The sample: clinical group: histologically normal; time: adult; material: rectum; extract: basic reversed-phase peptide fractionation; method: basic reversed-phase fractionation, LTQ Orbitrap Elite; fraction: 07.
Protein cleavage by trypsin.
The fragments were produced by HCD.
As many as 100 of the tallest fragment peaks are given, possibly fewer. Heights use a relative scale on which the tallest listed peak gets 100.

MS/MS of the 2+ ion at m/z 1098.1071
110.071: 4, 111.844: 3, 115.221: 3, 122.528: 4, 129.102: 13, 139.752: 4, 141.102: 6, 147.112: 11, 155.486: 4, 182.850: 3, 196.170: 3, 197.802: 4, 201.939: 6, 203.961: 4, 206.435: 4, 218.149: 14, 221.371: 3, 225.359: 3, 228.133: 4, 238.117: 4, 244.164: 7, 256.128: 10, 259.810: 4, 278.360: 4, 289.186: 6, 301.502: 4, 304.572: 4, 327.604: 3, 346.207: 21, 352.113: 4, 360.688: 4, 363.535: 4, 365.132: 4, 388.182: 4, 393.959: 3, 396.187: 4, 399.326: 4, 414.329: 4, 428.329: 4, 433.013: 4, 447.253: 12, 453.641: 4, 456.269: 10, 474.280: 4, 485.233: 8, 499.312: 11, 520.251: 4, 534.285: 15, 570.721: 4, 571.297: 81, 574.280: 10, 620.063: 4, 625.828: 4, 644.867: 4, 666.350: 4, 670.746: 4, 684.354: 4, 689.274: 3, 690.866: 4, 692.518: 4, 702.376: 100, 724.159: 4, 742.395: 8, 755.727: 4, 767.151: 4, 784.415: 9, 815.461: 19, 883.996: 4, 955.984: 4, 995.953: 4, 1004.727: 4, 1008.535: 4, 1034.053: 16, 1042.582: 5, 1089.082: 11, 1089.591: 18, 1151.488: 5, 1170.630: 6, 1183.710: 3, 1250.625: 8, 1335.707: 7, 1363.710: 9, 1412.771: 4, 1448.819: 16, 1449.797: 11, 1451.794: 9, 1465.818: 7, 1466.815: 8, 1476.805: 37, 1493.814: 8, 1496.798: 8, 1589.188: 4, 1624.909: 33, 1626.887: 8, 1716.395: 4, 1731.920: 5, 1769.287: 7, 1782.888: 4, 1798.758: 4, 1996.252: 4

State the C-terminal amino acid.
K, that is, lysine.

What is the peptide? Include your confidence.
LWRDGRGALQNIIPASTGAAK
Match probability: 99%

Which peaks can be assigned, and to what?
| m/z | ion |
|---|---|
| 129.102 | y1-H2O |
| 147.112 | y1 |
| 218.149 | y2 |
| 228.133 | int(NI) |
| 238.117 | int(PAS-H2O) |
| 256.128 | int(PAS) |
| 289.186 | y3 |
| 346.207 | y4 |
| 447.253 | y5 |
| 456.269 | b3 |
| 485.233 | int(PASTGA) |
| 534.285 | y6 |
| 571.297 | b4 |
| 625.828 | b11-NH3++ |
| 684.354 | y8-H2O |
| 690.866 | b12++ |
| 702.376 | y8 |
| 784.415 | b6 |
| 815.461 | y9 |
| 1008.535 | b9-NH3 |
| 1042.582 | y11 |
| 1089.082 | precursor-H2O++ |
| 1089.591 | precursor-NH3++ |
| 1170.630 | y12 |
| 1250.625 | b11-NH3 |
| 1363.710 | b12-NH3 |
| 1476.805 | b13-NH3 |
| 1493.814 | b13 |
| 1624.909 | y17 |
| 1731.920 | b16-NH3 |